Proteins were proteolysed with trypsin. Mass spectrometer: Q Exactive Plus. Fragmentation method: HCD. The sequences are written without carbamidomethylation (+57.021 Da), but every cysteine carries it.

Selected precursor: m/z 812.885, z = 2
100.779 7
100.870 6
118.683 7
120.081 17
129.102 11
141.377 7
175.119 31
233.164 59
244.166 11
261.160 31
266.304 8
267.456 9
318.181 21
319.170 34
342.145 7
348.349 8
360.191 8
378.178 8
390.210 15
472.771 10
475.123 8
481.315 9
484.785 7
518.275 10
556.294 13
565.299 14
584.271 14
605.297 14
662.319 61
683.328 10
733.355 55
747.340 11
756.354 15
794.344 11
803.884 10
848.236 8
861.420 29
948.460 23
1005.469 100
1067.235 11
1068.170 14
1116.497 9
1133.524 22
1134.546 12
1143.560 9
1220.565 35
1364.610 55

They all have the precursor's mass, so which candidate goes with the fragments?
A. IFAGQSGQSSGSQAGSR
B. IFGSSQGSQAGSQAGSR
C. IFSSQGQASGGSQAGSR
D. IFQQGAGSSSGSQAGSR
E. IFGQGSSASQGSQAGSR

Option B.

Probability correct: 99%
Ion assignments: 1005.469 -> y11; 662.319 -> y7; 233.164 -> a2; 1364.610 -> y15; 733.355 -> y8; 1220.565 -> y13; 319.170 -> y3; 261.160 -> b2; 175.119 -> y1; 861.420 -> y9; 948.460 -> y10; 1133.524 -> y12; 318.181 -> b3; 120.081 -> imm. F; 756.354 -> y16 2+; 390.210 -> y4; 605.297 -> y6; 747.340 -> b8-NH3; 803.884 -> precursor-H2O 2+; 518.275 -> y5; 1116.497 -> y12-NH3